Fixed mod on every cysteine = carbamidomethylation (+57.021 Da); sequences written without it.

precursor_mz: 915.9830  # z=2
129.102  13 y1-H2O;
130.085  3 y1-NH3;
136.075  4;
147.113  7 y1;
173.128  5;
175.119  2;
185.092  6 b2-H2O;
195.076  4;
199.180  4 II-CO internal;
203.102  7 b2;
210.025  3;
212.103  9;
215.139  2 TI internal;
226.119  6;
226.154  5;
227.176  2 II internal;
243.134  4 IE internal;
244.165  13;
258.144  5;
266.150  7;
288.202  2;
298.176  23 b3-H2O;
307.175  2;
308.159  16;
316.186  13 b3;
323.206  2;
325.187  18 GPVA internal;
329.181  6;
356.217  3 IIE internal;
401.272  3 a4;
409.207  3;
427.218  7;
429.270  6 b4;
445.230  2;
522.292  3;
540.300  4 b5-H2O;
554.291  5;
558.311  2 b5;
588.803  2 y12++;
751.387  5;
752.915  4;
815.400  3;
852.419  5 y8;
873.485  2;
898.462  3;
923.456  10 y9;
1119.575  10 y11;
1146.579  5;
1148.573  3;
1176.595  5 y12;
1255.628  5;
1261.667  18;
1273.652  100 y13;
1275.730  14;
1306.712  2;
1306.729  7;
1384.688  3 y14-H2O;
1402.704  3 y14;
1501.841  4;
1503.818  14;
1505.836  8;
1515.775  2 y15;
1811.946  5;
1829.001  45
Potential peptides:
* TTIIEPGPVATNFASNAK | 0.99
Modifications: none
Chemical formula: C81H131N21O27
Calculated mass: 1829.9523 Da
Precursor error: -0.5 ppm
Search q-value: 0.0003
Residues whose order the peaks leave open: P8-V9, T11-A17

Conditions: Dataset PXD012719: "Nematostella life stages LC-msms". This one is from Nematostella vectensis. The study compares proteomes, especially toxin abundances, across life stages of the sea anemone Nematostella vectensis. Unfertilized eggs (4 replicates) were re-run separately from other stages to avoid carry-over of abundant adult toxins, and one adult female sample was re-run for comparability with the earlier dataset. Protease used: trypsin. The experiment used Q Exactive as its mass spectrometer. The peak lists were processed by MaxQuant, which moves fragments of known charge to their 1+ m/z.